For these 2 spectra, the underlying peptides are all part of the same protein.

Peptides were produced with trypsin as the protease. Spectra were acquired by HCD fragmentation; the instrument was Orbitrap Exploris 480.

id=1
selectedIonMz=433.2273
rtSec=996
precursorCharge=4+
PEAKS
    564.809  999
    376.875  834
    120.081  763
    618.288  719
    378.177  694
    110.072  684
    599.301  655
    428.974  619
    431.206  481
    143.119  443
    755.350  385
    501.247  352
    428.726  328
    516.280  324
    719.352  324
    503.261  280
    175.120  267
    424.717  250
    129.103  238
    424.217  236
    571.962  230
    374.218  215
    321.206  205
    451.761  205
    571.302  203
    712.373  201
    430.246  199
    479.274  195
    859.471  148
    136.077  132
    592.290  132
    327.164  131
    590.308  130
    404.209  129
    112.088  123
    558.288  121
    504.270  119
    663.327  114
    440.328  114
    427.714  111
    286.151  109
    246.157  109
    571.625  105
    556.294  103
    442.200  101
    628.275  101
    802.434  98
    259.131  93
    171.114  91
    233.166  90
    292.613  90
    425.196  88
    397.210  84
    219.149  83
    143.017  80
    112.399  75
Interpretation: QYRPAIFVHDEAQR
Confidence in the match: near certain
Assignments: 175.120 is y1 | 374.218 is y3 | 503.261 is y4 | 618.288 is y5 | 755.350 is y6 | 378.177 is y6^2 | 427.714 is y7^2 | 501.247 is y8^2 | 286.151 is y2-NH3 | 431.206 is b3-NH3 | 599.301 is b5-NH3 | 479.274 is b8-H2O^2 | 428.726 is parent-H2O^4 | 428.974 is parent-NH3^4 | 110.072 is imm. H | 112.088 is imm. R-NH3 | 120.081 is imm. F | 136.077 is imm. Y

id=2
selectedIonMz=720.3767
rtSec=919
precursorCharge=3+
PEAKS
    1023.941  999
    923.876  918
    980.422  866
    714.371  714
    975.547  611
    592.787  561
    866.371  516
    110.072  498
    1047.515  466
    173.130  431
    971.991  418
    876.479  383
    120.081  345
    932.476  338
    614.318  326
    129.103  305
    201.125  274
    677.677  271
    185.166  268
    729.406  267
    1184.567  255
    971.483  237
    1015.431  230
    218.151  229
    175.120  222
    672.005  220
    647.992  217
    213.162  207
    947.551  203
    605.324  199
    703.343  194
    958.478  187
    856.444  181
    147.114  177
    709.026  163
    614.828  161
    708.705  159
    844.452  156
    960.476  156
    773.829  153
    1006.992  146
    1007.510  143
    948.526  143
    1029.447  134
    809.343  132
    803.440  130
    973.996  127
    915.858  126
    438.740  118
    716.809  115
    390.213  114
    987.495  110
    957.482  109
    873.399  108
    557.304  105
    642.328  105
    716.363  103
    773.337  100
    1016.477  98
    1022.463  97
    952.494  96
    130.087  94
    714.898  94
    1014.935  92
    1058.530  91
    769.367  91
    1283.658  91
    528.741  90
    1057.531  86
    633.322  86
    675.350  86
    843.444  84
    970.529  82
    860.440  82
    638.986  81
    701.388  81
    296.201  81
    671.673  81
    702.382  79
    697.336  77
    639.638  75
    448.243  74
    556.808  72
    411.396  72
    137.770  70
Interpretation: QYRPAIFVHDEAQRTEAK
Confidence in the match: near certain
Assignments: 147.114 is y1 | 218.151 is y2 | 448.243 is y4 | 803.440 is y7 | 932.476 is y8 | 1047.515 is y9 | 1184.567 is y10 | 592.787 is y10^2 | 1283.658 is y11 | 642.328 is y11^2 | 729.406 is b6 | 876.479 is b7 | 438.740 is b7^2 | 975.547 is b8 | 556.808 is b9^2 | 614.318 is b10^2 | 714.371 is b12^2 | 856.444 is b14^2 | 971.483 is b16^2 | 1006.992 is b17^2 | 129.103 is y1-H2O | 130.087 is y1-NH3 | 201.125 is y2-NH3 | 633.322 is y11-H2O^2 | 1007.510 is y17-NH3^2 | 605.324 is b10-H2O^2 | 947.551 is a8 | 110.072 is imm. H | 120.081 is imm. F | 971.991 is b16^2 M+1

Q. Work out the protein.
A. Multifunctional fusion protein (msrB, A0A4P6I3A7, Solidesulfovibrio carbinolicus).

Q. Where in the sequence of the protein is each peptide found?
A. QYRPAIFVHDEAQR (138-151), QYRPAIFVHDEAQRTEAK (138-155).

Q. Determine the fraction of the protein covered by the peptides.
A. 5% of the sequence (18 out of 389 residues).